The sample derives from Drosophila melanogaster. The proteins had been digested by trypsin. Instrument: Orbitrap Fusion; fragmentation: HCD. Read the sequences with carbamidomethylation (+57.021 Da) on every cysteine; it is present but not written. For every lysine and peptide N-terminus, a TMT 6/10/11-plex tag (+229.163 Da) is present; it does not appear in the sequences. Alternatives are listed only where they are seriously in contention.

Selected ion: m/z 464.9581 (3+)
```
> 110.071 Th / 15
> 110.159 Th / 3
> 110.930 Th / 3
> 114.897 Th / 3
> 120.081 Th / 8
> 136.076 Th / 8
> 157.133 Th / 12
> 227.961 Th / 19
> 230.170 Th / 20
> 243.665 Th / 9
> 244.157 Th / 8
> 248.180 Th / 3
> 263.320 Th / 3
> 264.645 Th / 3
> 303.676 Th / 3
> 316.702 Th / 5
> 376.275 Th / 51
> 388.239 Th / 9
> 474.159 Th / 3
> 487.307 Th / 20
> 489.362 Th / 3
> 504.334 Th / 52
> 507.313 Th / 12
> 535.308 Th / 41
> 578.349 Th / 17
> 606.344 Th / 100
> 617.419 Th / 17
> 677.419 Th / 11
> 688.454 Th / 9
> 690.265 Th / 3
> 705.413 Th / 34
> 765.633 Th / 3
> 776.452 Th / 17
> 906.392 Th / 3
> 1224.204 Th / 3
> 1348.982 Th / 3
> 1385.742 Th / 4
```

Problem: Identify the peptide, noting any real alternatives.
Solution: GTFAVALQK
Probability correct: 99%

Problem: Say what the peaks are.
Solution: 376.275 = y1, 504.334 = y2, 617.419 = y3, 688.454 = y4, 388.239 = b2, 535.308 = b3, 606.344 = b4, 705.413 = b5, 776.452 = b6, 487.307 = y2-NH3, 244.157 = y2-NH3++, 507.313 = a3, 578.349 = a4, 677.419 = a5, 120.081 = imm(F), 230.170 = whole tag

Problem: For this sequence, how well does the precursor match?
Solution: Error -1.3 ppm vs. calculated m/z 464.9587.

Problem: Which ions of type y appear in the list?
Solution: y1, y2, y3 and y4.

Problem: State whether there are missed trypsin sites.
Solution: None present.